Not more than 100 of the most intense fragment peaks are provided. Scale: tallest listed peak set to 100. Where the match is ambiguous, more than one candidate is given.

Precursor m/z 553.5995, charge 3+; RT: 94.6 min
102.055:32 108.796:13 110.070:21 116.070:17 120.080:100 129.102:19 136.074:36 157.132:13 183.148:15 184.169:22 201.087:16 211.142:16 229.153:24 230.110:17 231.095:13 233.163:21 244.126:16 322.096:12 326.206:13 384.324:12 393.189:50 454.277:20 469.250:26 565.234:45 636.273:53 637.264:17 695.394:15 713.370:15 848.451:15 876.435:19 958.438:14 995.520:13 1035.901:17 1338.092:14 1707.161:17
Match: LAFHLMYFAGDSMR - 0.90
Modified residues: none
Monoisotopic mass: 1657.7745 Da
Precursor error: +1.3 ppm
Share of listed intensity explained: 48%
Bond coverage: 6 of 13
Protein match: ABC transporter substrate-binding protein (GXM18_23320, A0ABX6JDH6)
Position in protein: 390-403
Organism: Blautia producta
Order not shown by the fragments: L1-H4, L5-M6, G10-D11, S12-R14
Assignments:
m/z 120.080: immonium F
m/z 636.273: y6
m/z 393.189: y3
m/z 565.234: y5
m/z 136.074: immonium Y
m/z 469.250: b4
m/z 110.070: immonium H
m/z 876.435: b7
m/z 713.370: b6
m/z 157.132: a2

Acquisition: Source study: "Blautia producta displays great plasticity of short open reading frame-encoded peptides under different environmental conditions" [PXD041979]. The specimen is from Blautia producta ATCC 27340 = DSM 2950. Conditions of this sample: strain: DSM 2950; genome: CP039126; material: cells; time: exponential phase; medium: YCFA; extract: low-molecular-weight fraction, basic depletion (ACN/TEAB). The digestion used trypsin. Fragmentation used: HCD.